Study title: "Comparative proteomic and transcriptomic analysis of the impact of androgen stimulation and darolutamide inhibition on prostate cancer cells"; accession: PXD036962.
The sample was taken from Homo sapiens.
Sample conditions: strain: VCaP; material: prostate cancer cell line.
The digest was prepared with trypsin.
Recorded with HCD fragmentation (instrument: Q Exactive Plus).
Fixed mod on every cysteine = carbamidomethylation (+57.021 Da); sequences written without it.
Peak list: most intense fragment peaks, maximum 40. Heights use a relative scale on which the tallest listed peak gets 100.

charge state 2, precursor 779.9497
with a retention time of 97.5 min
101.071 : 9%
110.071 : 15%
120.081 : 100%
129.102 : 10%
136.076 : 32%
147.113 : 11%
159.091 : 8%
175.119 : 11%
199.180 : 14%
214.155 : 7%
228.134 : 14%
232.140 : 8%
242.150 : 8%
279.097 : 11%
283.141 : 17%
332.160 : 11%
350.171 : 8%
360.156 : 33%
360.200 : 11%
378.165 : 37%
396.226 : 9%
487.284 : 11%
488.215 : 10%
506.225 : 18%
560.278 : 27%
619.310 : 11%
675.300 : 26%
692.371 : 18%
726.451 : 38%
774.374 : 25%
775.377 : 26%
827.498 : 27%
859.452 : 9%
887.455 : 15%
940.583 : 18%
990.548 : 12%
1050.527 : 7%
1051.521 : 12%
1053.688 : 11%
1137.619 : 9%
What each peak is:
Q immonium 101.071
y1-H2O 129.102
Y immonium 136.076
y1 147.113
b2 279.097
int. PAN 283.141
a3 350.171
b3-H2O 360.156
b3 378.165
int. PANL 396.226
b4-H2O 488.215
b4 506.225
b5 619.310
y7 726.451
y8 827.498
y9 940.583
Best candidate: (fo)-YSVQLLTPANLLAK
How sure: 85%
Not ruled out: none
Formula: C72H119N17O21; Calculated monoisotopic mass: 1557.8766 Da; Precursor mass error: +5.3 ppm; Share of listed intensity explained: 42%; Backbone bonds with an ion: 7 of 13; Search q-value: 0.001; Species: Homo sapiens; Measured neutral mass: 1557.885 Da; Residues whose order the peaks leave open: Y1-S2, P8-A13